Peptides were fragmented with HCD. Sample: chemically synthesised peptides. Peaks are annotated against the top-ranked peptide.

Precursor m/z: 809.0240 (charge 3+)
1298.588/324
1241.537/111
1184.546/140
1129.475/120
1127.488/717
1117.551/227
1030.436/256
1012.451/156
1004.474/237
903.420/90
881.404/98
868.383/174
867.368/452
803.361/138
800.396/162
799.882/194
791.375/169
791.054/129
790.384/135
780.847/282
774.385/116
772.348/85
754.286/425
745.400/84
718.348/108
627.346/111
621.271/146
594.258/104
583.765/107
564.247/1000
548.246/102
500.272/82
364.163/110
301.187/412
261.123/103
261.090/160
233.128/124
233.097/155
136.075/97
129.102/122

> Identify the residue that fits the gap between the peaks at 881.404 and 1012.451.
A gap of 131.047 fits methionine (M), residue mass 131.040.

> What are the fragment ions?
y1-H2O (129.102), imm. Y (136.075), a2 (233.097), int PY-CO (233.128), b2 (261.090), int PY (261.123), y3 (364.163), b9-H2O++ (548.246), y9++ (564.247), b10-H2O++ (583.765), y5 (594.258), y10++ (621.271), b6 (718.348), y6 (754.286), precursor-NH3+++ (803.361), y7 (867.368), b7 (881.404), b8 (1012.451), y8 (1030.436), y9 (1127.488), b10 (1184.546), y10 (1241.537), b11 (1298.588)

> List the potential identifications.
{"MESEKIYMTANPYLC[Carbamidomethyl]TEC[Carbamidomethyl]GK": "very strong"}

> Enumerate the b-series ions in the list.
b2, b6, b7, b8, b10 and b11.

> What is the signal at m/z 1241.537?
It is y10 at m/z 1241.537: the last 10 residues (NPYLCTECGK), charge 1+.

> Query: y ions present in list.
y3, y5, y6, y7, y8, y9 and y10.

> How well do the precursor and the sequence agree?
theoretical_mz=809.0229; error=+1.3 ppm.